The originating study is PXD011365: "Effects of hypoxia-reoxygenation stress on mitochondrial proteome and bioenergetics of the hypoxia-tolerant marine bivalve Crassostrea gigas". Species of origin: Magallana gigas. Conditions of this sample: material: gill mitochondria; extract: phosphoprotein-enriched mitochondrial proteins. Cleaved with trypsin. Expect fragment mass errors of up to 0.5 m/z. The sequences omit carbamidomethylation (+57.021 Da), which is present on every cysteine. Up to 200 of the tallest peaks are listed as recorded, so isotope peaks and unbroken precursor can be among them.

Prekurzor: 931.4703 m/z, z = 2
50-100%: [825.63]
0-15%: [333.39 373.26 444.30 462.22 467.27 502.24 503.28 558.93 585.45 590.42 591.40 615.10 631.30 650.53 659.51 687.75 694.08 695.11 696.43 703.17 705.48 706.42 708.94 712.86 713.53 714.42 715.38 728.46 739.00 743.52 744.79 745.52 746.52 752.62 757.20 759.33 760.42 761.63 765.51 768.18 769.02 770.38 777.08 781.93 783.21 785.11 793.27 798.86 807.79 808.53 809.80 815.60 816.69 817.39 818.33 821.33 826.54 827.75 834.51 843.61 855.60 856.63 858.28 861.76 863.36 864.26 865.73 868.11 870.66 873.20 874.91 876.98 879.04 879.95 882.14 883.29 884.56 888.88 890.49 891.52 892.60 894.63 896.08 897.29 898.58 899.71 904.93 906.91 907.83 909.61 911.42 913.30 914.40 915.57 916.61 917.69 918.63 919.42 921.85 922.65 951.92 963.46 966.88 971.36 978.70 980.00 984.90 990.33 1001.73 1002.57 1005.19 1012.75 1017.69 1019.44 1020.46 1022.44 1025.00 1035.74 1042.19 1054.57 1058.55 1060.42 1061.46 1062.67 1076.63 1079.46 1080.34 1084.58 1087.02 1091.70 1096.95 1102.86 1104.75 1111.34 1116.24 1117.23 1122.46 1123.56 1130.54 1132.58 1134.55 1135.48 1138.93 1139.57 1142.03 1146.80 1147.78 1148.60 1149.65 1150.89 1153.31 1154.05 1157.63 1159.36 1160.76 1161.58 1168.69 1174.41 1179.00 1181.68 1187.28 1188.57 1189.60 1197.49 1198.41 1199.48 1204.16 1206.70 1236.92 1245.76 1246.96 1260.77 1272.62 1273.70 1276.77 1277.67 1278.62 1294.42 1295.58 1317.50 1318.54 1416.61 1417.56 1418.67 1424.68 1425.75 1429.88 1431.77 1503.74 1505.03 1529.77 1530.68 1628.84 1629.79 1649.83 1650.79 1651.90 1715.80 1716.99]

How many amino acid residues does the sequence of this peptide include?
A total of 15 residues.

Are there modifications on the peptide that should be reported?
No modifications to list.

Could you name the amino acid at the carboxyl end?
It is lysine (K).

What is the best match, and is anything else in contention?
VIPQFEEQWDKEVSK
Confidence: very strong
Alternatives: none

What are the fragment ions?
825.63 -> y13++; 816.69 -> y13-H2O++

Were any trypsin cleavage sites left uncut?
1, located after K11.